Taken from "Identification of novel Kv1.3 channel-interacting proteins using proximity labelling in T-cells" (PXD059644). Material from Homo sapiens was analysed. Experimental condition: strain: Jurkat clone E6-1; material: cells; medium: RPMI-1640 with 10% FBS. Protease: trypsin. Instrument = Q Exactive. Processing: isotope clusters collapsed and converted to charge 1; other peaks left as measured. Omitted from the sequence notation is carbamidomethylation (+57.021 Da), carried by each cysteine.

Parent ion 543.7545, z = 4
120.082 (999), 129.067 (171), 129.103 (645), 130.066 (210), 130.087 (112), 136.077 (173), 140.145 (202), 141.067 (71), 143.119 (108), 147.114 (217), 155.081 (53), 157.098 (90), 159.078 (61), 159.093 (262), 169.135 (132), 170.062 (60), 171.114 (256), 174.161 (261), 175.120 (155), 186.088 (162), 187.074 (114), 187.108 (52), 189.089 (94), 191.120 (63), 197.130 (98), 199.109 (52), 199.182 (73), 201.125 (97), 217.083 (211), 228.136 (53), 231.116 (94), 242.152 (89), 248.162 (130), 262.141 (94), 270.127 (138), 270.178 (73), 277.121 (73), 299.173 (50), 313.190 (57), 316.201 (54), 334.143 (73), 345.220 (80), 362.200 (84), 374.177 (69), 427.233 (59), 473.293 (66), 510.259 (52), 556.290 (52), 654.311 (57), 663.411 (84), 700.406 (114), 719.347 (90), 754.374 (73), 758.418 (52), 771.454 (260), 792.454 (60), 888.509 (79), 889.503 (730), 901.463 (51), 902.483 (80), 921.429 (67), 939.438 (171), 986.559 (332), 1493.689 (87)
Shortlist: no reliable match
Precursor neutral mass: 2170.989 Da